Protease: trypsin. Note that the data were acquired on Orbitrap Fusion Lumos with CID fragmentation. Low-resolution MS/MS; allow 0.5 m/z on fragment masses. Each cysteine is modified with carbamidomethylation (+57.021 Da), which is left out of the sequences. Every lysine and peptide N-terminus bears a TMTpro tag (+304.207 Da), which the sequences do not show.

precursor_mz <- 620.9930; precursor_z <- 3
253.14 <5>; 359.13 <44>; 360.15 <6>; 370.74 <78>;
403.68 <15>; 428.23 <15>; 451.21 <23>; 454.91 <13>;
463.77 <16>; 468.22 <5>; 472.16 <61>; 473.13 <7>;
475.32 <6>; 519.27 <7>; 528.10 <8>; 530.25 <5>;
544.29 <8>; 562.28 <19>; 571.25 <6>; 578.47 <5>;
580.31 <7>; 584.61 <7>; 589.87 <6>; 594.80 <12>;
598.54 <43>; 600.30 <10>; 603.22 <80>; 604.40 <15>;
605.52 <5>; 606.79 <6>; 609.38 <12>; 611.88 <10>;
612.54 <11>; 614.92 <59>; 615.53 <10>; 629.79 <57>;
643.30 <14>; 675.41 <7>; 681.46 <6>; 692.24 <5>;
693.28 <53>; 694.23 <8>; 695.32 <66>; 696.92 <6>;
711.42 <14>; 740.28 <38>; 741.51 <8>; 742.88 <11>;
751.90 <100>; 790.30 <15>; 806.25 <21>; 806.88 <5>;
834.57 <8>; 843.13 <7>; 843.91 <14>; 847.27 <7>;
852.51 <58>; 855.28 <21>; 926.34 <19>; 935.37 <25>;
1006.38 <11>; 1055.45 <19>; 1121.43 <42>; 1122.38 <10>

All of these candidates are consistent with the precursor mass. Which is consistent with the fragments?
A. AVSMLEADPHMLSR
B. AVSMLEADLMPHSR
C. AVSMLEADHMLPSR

C
The b and y ion matches total 20 for A, 19 for B and 24 for C.

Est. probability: 99%
Annotation:
- 751.90: b11^2
- 603.22: y5
- 370.74: y6^2
- 695.32: b10^2
- 472.16: y4
- 614.92: p-18^3
- 629.79: b9^2
- 693.28: b4
- 359.13: y3
- 1121.43: b8
- 740.28: y6
- 935.37: b6
- 855.28: y7
- 806.25: b5
- 562.28: b3
- 1055.45: y9
- 926.34: y8
- 463.77: y8^2
- 428.23: y7^2
- 403.68: b5^2
- 604.40: y5 13C
- 843.91: b13^2
- 742.88: b11-18^2
- 1006.38: b7
- 1122.38: b8 13C
- 528.10: y9^2
- 694.23: b4 13C
- 544.29: b3-18
- 519.27: y9-18^2
- 473.13: y4 13C
- 584.61: y10^2
- 475.32: b2
- 360.15: y3 13C